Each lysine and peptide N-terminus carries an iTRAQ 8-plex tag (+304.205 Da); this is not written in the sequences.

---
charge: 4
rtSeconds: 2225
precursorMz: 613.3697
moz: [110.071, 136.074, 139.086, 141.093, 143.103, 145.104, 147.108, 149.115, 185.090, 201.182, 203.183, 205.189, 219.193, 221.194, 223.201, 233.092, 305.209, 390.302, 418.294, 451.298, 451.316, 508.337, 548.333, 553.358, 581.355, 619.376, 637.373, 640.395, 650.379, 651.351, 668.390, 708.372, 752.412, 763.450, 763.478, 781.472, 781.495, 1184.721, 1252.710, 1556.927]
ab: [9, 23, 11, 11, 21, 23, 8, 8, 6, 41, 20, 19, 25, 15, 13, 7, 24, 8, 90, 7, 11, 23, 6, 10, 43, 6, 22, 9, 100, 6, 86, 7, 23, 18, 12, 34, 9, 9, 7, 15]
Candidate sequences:
1. LYSILGTTLKDEGK (99%)
Calculated mass: 2449.4560 Da | Mass error: -2.6 ppm | Share of listed intensity explained: 66% | Cleavages seen: 10 of 13 | Species: Felis catus | Observed mass: 2449.450 Da
Assignments:
m/z 136.074: immonium Y
m/z 305.209: intact tag
m/z 390.302: a1
m/z 418.294: b1
m/z 451.316: y1
m/z 508.337: y2
m/z 548.333: int(KD)
m/z 553.358: a2
m/z 581.355: b2
m/z 619.376: y3-H2O
m/z 637.373: y3
m/z 640.395: a3
m/z 650.379: b3-H2O
m/z 668.390: b3
m/z 752.412: y4
m/z 763.478: b4-H2O
m/z 781.472: b4
m/z 1184.721: y5
m/z 1556.927: y9

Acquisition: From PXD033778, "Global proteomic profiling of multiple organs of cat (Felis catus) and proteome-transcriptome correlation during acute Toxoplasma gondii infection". The sample originates from Felis catus. Sample details: time: 7 days post-infection. For digestion, trypsin was used. Recorded on TripleTOF 5600.